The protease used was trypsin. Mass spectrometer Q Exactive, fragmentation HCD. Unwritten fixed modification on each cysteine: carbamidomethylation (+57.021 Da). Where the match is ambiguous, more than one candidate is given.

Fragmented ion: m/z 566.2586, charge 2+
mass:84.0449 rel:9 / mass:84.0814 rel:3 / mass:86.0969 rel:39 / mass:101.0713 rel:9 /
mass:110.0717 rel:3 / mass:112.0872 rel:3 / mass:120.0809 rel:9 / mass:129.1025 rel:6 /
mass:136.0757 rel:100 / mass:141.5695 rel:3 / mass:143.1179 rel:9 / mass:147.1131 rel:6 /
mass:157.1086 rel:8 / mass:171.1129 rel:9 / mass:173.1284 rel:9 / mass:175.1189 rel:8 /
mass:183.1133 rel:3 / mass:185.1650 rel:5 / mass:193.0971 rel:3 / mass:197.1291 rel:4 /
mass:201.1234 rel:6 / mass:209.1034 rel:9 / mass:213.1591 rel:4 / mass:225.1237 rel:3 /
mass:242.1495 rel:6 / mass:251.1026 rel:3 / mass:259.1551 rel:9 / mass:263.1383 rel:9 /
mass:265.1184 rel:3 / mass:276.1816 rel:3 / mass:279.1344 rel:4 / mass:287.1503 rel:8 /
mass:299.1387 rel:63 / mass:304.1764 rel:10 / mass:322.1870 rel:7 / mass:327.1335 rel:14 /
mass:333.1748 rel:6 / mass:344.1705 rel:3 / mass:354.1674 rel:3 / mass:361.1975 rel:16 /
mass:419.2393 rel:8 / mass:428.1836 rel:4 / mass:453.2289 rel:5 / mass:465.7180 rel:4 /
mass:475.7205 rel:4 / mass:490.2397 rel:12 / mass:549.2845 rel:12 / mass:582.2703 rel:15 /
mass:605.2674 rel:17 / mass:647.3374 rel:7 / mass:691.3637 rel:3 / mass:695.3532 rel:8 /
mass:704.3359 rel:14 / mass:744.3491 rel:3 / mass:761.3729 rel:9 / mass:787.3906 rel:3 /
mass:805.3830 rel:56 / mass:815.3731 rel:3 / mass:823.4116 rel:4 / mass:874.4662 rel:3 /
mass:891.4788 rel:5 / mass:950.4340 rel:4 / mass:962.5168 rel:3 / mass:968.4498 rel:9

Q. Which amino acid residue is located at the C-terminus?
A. Arginine [R].

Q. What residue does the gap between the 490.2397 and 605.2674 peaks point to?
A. With a residue mass of 115.0269, aspartate (D) matches the gap of 115.0277.

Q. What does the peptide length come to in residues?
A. A total of 8 residues.

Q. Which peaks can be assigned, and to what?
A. 175.1189 is y1 +R, 361.1975 is y2 +W, 490.2397 is y3 +E, 605.2674 is y4 +D, 704.3359 is y5 +V, 805.3830 is y6 +T, 968.4498 is y7 +Y, 327.1335 is b2 +YY, 428.1836 is b3 +T, 157.1086 is y1-H2O, 344.1705 is y2-NH3, 950.4340 is y7-H2O, 475.7205 is y7-H2O++, 299.1387 is a2, 173.1284 is internal-TV-CO, 183.1133 is internal-TV-H2O, 201.1234 is internal-TV, 265.1184 is internal-YT, 84.0449 is immonium E-H2O, 112.0872 is immonium R-NH3, 136.0757 is immonium Y

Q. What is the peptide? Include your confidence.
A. YYTVDEWR
Reliability: very strong, 99%

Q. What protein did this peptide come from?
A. GMP reductase (PSYICH_LOCUS10874, A0A9P0GF75), residues 79 to 86.

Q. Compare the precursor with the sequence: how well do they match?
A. The m/z calculates to 566.2589, so the error is -0.6 ppm.

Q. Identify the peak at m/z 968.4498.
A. The peak at m/z 968.4498 is the ion y7, which here means the last 7 residues (YTVDEWR), charge 1+.

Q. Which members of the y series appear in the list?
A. y1, y2, y3, y4, y5, y6 and y7.